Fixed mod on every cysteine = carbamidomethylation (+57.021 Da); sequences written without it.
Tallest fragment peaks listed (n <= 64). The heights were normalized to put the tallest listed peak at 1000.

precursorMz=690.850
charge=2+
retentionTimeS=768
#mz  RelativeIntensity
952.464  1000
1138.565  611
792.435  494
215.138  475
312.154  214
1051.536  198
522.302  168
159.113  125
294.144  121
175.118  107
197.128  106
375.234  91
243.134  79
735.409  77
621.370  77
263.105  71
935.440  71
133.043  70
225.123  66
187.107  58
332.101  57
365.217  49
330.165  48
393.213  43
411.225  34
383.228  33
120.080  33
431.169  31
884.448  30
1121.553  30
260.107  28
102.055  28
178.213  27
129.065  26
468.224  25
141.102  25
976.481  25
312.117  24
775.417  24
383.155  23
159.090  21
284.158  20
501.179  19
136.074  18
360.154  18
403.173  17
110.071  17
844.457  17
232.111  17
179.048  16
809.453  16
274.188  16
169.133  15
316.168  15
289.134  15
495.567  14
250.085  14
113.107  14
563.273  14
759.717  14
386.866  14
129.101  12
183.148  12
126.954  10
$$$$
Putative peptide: EISVCGNVFSLR (0.99)
Modified residues: only the fixed ones; Formula: C59H97N17O19S; Cleavages seen: 9 of 11; Observed mass: 1379.685 Da
Assigned peaks: [(102.055, "a1"), (120.080, "F immonium"), (133.043, "C(cam) immonium"), (159.113, "internal SV-CO"), (175.118, "y1"), (187.107, "internal SV"), (215.138, "a2"), (225.123, "b2-H2O"), (232.111, "internal VC-CO"), (243.134, "b2"), (260.107, "internal VC"), (312.154, "b3-H2O"), (330.165, "b3"), (332.101, "internal CGN"), (375.234, "y3"), (411.225, "b4-H2O"), (431.169, "internal VCGN"), (468.224, "y8-NH3^2"), (522.302, "y4"), (621.370, "y5"), (735.409, "y6"), (792.435, "y7"), (935.440, "y8-NH3"), (952.464, "y8"), (1051.536, "y9"), (1138.565, "y10")]

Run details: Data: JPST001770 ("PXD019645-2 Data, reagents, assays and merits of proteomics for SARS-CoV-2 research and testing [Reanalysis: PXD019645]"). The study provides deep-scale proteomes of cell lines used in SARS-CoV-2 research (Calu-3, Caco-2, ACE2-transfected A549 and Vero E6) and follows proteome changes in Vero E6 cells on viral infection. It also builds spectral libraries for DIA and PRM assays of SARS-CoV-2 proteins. Cell line proteomes, deep-scale with peptide fractionation; LC-MS/MS on an Orbitrap Fusion Lumos; reanalysed with MaxQuant. Cleavage enzyme: trypsin. Measured on Orbitrap Fusion Lumos.